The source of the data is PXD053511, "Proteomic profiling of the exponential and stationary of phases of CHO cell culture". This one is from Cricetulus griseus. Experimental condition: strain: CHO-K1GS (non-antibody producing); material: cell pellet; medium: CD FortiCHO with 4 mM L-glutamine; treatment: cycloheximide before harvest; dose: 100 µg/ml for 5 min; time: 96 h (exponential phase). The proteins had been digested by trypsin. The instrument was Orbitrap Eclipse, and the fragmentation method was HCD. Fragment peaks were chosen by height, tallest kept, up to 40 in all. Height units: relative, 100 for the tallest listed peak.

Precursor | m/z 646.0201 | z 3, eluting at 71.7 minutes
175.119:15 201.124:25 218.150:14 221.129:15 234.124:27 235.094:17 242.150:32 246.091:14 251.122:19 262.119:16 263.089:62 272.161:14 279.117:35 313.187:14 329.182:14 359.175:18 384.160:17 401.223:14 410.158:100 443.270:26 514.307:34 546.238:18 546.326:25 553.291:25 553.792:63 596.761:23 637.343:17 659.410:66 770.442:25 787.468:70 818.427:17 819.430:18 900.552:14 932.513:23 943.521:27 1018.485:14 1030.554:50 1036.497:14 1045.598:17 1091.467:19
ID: IGTIYEGTSNIQLNTIAK
Match confidence: fairly high
Molecular formula: C85H142N22O29 | Share of listed intensity explained: 27% | Bond coverage: 6 of 17 | Order taken from the database: I1-T3, I4-N10, N14-I16, A17-K18
Fragment assignments: y2-NH3 (201.124); y2 (218.150); b3 (272.161); internal LNT (329.182); y5 (546.326); y6 (659.410); y7-NH3 (770.442); y7 (787.468); y8 (900.552); b10-H2O (1018.485); b10 (1036.497)